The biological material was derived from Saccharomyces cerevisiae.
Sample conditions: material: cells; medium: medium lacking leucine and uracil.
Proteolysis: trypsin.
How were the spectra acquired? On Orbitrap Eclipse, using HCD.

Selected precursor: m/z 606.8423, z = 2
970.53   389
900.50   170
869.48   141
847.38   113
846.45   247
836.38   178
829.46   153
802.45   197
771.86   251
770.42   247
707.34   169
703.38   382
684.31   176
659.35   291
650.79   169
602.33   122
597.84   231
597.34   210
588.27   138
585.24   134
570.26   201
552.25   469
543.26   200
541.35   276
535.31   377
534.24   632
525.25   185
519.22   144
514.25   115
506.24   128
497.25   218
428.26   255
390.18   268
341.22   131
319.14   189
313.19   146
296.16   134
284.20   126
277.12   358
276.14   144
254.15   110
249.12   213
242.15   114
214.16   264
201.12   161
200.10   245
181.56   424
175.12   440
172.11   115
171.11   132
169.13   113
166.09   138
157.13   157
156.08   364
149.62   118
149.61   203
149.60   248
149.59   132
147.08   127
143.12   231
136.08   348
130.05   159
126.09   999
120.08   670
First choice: QAIAK(+42.01)GLVAYH (secure, 99%)
Modifications: acetylation on K5; Formula: C56H89N15O15; Calculated monoisotopic mass: 1211.6663 Da; Share of listed intensity explained: 27%; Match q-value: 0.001; Observed mass: 1211.670 Da; Cleavage: one end was not made by the enzyme; Residues whose order the peaks leave open: Q1-A2, L7-V8
Ions assigned: 156.08 = y1; 319.14 = y2; 390.18 = y3; 602.33 = y5; 659.35 = y6; 829.46 = y7; 900.50 = y8; 200.10 = b2; 313.19 = b3; 296.16 = b3-NH3; 172.11 = a2; 597.84 = prec-H2O++; 126.09 = imm. K(ac)-NH3; 136.08 = imm. Y; 143.12 = imm. K(ac)